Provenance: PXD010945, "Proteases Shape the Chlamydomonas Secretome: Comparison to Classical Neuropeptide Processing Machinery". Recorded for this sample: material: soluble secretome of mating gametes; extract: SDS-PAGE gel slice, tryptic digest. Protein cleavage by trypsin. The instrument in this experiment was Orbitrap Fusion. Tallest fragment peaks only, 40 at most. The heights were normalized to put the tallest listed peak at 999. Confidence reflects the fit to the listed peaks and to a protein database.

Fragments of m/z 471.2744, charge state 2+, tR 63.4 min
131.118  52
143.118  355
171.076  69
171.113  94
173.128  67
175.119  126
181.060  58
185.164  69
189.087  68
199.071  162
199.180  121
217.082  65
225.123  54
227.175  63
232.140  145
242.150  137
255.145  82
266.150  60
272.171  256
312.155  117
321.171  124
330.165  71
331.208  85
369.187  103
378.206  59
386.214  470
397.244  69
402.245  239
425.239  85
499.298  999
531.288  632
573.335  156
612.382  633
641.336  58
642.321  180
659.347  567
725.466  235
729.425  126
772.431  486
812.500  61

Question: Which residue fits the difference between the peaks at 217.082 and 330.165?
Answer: The difference is 113.083, which corresponds to leucine or isoleucine (L/I), residue mass 113.084.

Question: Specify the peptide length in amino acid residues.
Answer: 8 amino acid residues.

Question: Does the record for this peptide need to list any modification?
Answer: No modifications to list.

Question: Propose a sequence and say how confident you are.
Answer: {"ESLLLNPR": "confident"}

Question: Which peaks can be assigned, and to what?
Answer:
175.119	y1
189.087	a2
199.071	b2-H2O
199.180	int(LL-CO)
217.082	b2
227.175	int(LL)
255.145	y2-NH3
272.171	y2
312.155	b3-H2O
330.165	b3
369.187	y3-NH3
386.214	y3
425.239	b4-H2O
499.298	y4
612.382	y5
725.466	y6
812.500	y7
Looks chimeric with: GILQEAVGR, 2+, precursor 471.77. Ions: b2 171.113, y2 232.140, y3 331.208, y4 402.245, y5 531.288, y6 659.347, y7 772.431